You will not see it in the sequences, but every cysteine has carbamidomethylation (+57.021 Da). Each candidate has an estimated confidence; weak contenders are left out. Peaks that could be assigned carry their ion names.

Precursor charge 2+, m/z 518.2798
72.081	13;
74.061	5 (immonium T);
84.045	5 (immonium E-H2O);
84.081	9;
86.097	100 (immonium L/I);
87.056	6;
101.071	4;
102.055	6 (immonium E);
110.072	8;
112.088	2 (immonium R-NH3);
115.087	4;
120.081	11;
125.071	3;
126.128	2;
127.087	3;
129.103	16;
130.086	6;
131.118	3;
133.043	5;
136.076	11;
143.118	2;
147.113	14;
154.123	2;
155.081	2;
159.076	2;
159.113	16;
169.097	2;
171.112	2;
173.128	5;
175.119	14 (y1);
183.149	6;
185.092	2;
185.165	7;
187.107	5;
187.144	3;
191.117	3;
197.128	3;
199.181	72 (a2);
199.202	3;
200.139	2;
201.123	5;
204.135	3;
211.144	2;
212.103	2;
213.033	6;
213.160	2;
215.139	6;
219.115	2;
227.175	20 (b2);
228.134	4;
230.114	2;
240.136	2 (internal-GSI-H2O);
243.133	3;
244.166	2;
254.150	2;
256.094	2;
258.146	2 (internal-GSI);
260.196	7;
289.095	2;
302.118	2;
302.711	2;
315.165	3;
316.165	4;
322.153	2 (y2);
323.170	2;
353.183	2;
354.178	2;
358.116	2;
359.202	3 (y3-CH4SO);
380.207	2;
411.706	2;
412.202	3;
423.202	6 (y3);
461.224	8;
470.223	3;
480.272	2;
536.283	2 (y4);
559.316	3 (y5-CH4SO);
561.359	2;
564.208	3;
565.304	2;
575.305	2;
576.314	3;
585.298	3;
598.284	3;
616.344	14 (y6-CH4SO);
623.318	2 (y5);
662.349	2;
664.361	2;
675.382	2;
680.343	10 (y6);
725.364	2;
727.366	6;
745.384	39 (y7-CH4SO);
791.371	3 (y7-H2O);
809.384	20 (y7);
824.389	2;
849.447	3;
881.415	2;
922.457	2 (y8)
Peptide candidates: {"LIEGSITM(ox)R": "99%"}
Modifications: oxidation on M8; Formula: C43H78N12O15S; Precursor mass error: +1.9 ppm; Organism: Caenorhabditis elegans; Stretches of unproven order: none

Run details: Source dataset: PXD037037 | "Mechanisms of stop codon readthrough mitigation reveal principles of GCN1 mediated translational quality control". Species in the dataset: Caenorhabditis elegans and Homo sapiens. Digestion of the proteins employed trypsin. The instrument in this experiment was Q Exactive HF; ions were fragmented by HCD.